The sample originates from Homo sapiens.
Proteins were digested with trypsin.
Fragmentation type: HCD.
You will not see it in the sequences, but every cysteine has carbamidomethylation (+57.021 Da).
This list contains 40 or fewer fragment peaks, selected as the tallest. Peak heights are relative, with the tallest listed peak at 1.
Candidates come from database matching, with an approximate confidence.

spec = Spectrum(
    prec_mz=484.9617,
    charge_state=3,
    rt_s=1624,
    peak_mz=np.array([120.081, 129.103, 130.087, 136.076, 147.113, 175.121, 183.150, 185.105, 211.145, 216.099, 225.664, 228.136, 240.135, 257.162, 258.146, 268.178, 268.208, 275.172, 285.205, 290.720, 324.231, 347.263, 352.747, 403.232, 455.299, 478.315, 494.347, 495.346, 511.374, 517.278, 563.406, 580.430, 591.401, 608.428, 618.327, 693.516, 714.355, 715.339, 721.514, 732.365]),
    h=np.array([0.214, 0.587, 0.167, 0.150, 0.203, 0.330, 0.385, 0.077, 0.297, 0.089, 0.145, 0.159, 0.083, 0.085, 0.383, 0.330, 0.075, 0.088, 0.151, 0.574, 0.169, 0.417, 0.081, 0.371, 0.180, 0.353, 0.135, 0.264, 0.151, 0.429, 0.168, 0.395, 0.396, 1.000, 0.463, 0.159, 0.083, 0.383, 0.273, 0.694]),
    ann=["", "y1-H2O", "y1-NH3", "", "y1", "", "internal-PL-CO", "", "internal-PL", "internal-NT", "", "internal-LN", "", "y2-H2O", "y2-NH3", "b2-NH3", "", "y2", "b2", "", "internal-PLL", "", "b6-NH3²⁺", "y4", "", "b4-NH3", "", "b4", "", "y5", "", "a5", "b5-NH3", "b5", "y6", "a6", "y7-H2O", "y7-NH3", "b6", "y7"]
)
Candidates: {"KRPLLLNTNGAQK": "almost certain"}
Theoretical neutral mass: 1451.8572 Da
Explained intensity: 76%
Bonds covered: 9 of 12
Taxon: Homo sapiens
Observed mass: 1451.863 Da